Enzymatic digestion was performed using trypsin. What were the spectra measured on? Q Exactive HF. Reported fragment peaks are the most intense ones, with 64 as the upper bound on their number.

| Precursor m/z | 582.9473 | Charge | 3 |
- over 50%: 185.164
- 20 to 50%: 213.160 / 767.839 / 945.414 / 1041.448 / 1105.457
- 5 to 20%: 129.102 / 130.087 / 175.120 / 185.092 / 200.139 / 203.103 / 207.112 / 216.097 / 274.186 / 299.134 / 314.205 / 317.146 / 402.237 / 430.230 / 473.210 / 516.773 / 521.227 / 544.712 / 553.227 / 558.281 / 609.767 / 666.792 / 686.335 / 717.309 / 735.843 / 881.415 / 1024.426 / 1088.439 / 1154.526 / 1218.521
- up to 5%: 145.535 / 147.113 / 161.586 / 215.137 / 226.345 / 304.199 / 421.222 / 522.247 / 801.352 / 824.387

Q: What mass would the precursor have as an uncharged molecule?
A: 1745.820 Da, which is the difference m/z − 1.00728 multiplied by 3.

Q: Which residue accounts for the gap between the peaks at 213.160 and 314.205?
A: Difference 101.045, in line with threonine (T) (residue mass 101.048).

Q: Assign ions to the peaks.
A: 175.12 (y1+), 274.19 (y2+), 421.22 (y3+), 558.28 (y4+), 686.34 (y5+), 801.35 (y6+), 945.41 (y8+), 473.21 (y8++), 1105.46 (y9+), 553.23 (y9++), 1218.52 (y10+), 609.77 (y10++), 666.79 (y11++), 717.31 (y12++), 767.84 (y13++), 824.39 (y14++), 213.16 (b2+), 314.21 (b3+), 881.42 (y8-CH4SO+), 1041.45 (y9-CH4SO+), 1088.44 (y9-NH3+), 521.23 (y9-CH4SO++), 544.71 (y9-NH3++), 1154.53 (y10-CH4SO+), 735.84 (y13-CH4SO++), 185.16 (a2+), 185.09 (internal TT-H2O), 203.10 (internal TT), 215.14 (internal IT), 216.10 (internal TN), 299.13 (internal TTN-H2O), 317.15 (internal TTN), 430.23 (internal ITTN)

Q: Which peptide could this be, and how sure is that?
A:
1. VITTNIC[+57.0215]GSDQHM[+15.9949]VR (prob. 99%)

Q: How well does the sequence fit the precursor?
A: The calculated value is m/z 582.9469, and the resulting error is +0.7 ppm.

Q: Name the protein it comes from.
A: Dehydrogenase (BATR1942_18190, A0ABM5M369), residues 50 to 64.

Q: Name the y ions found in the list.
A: y1, y2, y3, y4, y5, y6, y8, y9, y10, y11, y12, y13 and y14.

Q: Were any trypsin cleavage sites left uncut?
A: Zero missed sites.